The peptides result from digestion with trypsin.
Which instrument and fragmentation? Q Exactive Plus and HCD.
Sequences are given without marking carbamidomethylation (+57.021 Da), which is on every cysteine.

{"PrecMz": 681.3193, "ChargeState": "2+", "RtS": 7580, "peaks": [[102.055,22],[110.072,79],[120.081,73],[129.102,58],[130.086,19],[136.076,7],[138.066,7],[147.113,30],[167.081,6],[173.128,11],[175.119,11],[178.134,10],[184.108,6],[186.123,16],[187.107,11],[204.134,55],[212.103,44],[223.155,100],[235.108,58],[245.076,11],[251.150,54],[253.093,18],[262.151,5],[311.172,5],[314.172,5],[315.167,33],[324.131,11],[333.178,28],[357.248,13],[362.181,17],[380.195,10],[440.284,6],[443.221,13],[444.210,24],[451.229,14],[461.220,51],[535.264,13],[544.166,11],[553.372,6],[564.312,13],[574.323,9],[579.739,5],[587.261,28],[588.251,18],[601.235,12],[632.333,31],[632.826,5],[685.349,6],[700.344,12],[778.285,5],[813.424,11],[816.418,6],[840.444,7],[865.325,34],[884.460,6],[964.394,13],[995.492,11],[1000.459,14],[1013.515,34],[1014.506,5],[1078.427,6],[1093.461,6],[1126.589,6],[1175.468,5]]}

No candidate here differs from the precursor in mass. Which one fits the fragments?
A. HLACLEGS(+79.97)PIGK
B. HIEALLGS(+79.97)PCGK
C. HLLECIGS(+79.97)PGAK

Answer: B
Looking at matched b and y ions, we get 3 for A, 7 for B and 2 for C.

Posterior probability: 99%
Fragment assignments: 147.113 y(1) +K; 204.134 y(2) +G; 461.220 y(4) +PC; 251.150 b(2) +HI; 380.195 b(3) +E; 451.229 b(4) +A; 564.312 b(5) +L; 129.102 y(1)-H2O; 130.086 y(1)-NH3; 186.123 y(2)-H2O; 187.107 y(2)-NH3; 587.261 y(6)-H3PO4; 700.344 y(7)-H3PO4; 813.424 y(8)-H3PO4; 884.460 y(9)-H3PO4; 1013.515 y(10)-H3PO4; 1126.589 y(11)-H3PO4; 362.181 b(3)-H2O; 223.155 a(2); 632.333 precursor-H3PO4^2; 314.172 IEA internal; 102.055 imm(E); 110.072 imm(H)